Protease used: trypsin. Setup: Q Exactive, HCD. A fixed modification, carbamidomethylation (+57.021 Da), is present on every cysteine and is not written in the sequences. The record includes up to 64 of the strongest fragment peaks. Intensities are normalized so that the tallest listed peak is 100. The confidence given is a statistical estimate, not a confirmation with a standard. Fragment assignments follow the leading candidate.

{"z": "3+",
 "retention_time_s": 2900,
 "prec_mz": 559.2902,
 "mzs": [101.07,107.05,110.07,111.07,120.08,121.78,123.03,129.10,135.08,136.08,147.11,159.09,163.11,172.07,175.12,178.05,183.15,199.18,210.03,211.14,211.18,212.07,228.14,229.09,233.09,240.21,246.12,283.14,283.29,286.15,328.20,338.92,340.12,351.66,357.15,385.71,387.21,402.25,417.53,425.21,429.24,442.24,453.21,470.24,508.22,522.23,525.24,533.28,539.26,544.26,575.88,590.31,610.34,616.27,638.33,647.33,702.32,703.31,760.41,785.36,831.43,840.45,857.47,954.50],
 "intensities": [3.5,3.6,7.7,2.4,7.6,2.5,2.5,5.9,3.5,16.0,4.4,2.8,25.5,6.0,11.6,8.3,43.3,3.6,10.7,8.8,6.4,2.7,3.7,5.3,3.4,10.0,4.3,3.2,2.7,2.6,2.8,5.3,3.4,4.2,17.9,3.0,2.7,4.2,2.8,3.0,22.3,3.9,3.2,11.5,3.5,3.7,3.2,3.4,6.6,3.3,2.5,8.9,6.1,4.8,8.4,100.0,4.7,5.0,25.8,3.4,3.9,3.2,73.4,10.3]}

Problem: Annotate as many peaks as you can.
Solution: 101.07 Imm-Q, 136.08 Imm-Y, 172.07 b2, 175.12 y1, 183.15 int. PI-CO, 211.14 int. PI, 212.07 b3-NH3, 228.14 int. VQ, 229.09 b3, 286.15 y2-NH3, 340.12 b4-NH3, 357.15 b4, 402.25 y3, 429.24 y8++, 442.24 a5, 453.21 b5-NH3, 470.24 b5, 533.28 y4, 590.31 y5, 616.27 b6-NH3, 647.33 y6, 702.32 b7-H2O, 703.31 b7-NH3, 760.41 y7, 840.45 y8-NH3, 857.47 y8

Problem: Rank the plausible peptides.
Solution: NGGQIYSVPIGGMVQR - secure, 99%

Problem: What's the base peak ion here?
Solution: The identity of the m/z 647.33 peak is y6: the last 6 residues (GGMVQR), charge 1+.

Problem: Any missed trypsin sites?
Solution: None.

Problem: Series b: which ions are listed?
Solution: b2, b3, b4 and b5.